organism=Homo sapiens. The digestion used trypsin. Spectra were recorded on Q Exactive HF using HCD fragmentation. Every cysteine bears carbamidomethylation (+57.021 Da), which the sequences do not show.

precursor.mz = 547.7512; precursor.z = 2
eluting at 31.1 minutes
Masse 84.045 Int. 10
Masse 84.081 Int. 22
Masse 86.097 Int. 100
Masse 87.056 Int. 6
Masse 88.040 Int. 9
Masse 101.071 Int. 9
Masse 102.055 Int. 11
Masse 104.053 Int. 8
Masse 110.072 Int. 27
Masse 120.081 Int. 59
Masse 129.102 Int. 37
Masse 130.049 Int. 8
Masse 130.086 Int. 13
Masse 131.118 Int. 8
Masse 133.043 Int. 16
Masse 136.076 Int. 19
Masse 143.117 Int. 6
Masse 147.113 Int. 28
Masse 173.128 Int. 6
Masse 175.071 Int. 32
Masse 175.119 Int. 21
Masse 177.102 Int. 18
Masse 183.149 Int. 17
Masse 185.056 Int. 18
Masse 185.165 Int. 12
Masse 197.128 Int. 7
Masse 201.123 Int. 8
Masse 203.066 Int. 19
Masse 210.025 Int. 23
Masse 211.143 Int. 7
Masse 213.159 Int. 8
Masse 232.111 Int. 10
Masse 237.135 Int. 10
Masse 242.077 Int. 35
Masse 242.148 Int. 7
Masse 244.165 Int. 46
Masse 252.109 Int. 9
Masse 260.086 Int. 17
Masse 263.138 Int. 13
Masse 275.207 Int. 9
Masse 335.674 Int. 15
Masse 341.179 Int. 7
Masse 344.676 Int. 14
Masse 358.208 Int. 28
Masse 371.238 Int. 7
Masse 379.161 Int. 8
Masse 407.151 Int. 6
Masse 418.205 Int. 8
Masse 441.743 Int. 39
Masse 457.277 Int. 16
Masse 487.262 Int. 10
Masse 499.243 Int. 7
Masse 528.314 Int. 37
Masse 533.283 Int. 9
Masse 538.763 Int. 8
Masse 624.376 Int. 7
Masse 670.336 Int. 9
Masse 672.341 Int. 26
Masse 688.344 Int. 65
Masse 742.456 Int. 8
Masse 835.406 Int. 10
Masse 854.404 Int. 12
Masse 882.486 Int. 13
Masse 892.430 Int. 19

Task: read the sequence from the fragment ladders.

The neutral mass is 1093.488 Da for the 2+ precursor at m/z 547.7512.

y ladder as read from the C-terminus, with water plus a proton (19.018) as the base:
y1 147.113: +128.095 = K
y2 244.165: +97.052 = P
y3 358.208: +114.043 = N
y4 457.277: +99.069 = V
y5 528.314: +71.037 = A
y6 688.344: +160.030 = C(+57.02)
y7 835.406: +147.062 = F
y8 892.430: +57.024 = G
Subtract the last y ion from the whole peptide (MH+): 202.07 = a gap consistent with A + M, or D + S

Here is the b series, read from the N-terminus and starting from a proton (1.007):
b2 203.066: +202.059 = a gap consistent with A + M, or D + S
b3 260.086: +57.020 = G
b4 407.151: +147.065 = F

Reading, N- to C-terminus: [gap 202.059]GFCAVNPK (unresolved stretches are given as masses).

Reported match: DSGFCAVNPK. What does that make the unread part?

DS accounts for the 202.059 gap (calc. 202.059).
The peptide's calculated mass is 1093.486 Da.

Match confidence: very strong
Ions assigned: 688.344 is y6; 120.081 is F immonium; 244.165 is y2; 528.314 is y5; 129.102 is y1-18; 242.077 is b3-18; 175.071 is a2; 358.208 is y3; 147.113 is y1; 84.081 is K-17 immonium; 203.066 is b2; 892.430 is y8; 185.056 is b2-18; 260.086 is b3; 457.277 is y4; 133.043 is C(cam) immonium; 344.676 is y6^2+; 130.086 is y1-17; 835.406 is y7; 88.040 is a1; 379.161 is a4; 341.179 is y3-17; 407.151 is b4; 87.056 is N immonium